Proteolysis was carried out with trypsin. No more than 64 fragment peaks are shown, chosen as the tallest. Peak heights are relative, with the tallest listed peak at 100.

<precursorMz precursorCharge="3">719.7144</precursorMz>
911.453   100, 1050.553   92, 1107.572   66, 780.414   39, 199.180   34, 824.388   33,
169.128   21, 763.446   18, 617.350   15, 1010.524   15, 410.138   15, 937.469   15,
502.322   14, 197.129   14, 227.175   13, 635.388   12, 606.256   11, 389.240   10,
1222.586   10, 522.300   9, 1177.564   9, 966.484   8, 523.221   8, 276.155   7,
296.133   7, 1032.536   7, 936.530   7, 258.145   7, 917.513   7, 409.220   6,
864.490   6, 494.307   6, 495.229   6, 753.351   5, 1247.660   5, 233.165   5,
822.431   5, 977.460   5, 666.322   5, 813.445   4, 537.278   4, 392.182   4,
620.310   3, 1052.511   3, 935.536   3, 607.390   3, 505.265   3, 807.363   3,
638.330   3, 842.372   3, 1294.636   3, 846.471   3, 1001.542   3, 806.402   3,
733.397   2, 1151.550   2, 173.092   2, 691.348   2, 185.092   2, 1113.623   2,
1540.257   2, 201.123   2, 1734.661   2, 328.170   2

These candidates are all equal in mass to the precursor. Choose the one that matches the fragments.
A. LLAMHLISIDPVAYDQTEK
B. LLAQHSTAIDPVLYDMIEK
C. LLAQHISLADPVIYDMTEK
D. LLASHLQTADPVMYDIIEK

The peptide is LLASHLQTADPVMYDIIEK (D). Matched b and y fragment ions: 4 for A, 10 for B, 3 for C and 16 for D.

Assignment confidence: very high, 99%
Fragment assignments: 173.09 int TA, 197.13 int PV, 199.18 a2, 227.18 b2, 258.15 y2-H2O, 276.16 y2, 296.13 int ASH, 328.17 int PVM, 389.24 y3, 392.18 int YDI, 409.22 int LASH, 410.14 int MYD, 494.31 a5, 502.32 y4, 505.27 int YDII, 522.30 b5, 523.22 int MYDI, 606.26 int PVMYD, 607.39 a6, 617.35 y5, 635.39 b6, 753.35 y13-NH3^2, 763.45 b7, 780.41 y6, 846.47 b8-H2O, 864.49 b8, 911.45 y7, 917.51 b9-H2O, 935.54 b9, 1010.52 y8, 1032.54 b10-H2O, 1050.55 b10, 1107.57 y9, 1222.59 y10